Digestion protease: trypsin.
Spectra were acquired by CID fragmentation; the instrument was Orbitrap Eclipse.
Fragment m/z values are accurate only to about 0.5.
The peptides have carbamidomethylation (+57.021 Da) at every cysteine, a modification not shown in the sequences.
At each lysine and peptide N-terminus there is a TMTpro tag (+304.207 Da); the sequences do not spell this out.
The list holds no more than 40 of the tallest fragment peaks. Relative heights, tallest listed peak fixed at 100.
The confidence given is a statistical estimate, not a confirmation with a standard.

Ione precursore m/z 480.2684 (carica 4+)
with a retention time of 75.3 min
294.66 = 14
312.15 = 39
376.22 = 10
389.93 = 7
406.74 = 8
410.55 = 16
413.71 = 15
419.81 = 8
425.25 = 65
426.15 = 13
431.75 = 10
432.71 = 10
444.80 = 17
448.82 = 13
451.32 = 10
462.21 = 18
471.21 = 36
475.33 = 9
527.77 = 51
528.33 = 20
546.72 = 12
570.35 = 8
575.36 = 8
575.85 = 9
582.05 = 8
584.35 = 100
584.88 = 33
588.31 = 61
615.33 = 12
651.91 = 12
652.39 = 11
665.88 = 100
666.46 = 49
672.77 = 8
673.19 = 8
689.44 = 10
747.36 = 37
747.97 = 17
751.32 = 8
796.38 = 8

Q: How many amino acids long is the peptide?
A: A total of 13 residues.

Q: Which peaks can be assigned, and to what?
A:
312.15 y2 +HR
425.25 y3 +L
588.31 y4 +Y
294.66 y4(2+)
751.32 y5 +Y
376.22 y5(2+)
432.71 y6(2+) +L
546.72 y8(2+) +ID
615.33 y9(2+) +H
672.77 y10(2+) +D
475.33 b2 +LG
689.44 b4 +VD
413.71 b5(2+) +H
527.77 b7(2+) +ID
584.35 b8(2+) +L
665.88 b9(2+) +Y
747.36 b10(2+) +Y
582.05 b12(3+) +LH
570.35 y4-H2O
575.36 b8-H2O(2+)
426.15 y3 isotope

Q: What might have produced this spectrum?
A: LGVDHIDLYYLHR [99%]

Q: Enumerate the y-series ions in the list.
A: y2, y3, y4, y5, y6, y8, y9 and y10.

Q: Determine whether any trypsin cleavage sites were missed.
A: None.

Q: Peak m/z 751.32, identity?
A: Identity of m/z 751.32: y5 - the last 5 residues (YYLHR), charge 1+.

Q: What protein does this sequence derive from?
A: Aldo-keto reductase (KY5_1377, A0A291Q4G3), residues 114 to 126.